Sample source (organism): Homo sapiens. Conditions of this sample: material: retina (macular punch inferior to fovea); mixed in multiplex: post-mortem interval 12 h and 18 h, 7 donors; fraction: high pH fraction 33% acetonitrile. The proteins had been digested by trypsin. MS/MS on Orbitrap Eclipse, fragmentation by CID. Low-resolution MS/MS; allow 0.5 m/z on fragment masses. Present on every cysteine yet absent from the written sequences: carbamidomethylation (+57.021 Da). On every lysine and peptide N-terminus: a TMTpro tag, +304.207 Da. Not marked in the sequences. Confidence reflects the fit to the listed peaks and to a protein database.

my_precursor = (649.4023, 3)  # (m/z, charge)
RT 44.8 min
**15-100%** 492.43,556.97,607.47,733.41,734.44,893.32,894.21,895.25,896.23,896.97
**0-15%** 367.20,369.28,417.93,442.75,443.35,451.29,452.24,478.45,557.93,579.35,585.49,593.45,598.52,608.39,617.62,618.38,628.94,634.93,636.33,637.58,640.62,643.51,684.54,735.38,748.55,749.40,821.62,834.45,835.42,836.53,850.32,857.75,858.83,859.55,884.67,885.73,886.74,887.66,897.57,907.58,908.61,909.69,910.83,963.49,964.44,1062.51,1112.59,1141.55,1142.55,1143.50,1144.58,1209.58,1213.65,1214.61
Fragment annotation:
m/z 367.20: y4(2+)
m/z 417.93: y5(2+)
m/z 451.29: y1
m/z 452.24: y1+i
m/z 492.43: b3(2+)
m/z 556.97: b4(2+)
m/z 579.35: y2
m/z 607.47: b5(2+)
m/z 636.33: y3
m/z 684.54: b7(2+)
m/z 733.41: y4
m/z 734.44: y4+i
m/z 748.55: b8(2+)
m/z 834.45: y5
m/z 835.42: y5+i
m/z 884.67: b2
m/z 885.73: b2+i
m/z 963.49: y6
m/z 964.44: y6+i
m/z 1062.51: y7
m/z 1112.59: b4
m/z 1209.58: y8
m/z 1213.65: b5
m/z 1214.61: b5+i
Match: KFVETPGQK (very strong)
Molecular formula: C71[13C]21H151N15[15N]6O23
Matched intensity: 40%
Species: Homo sapiens
Observed mass: 1945.185 Da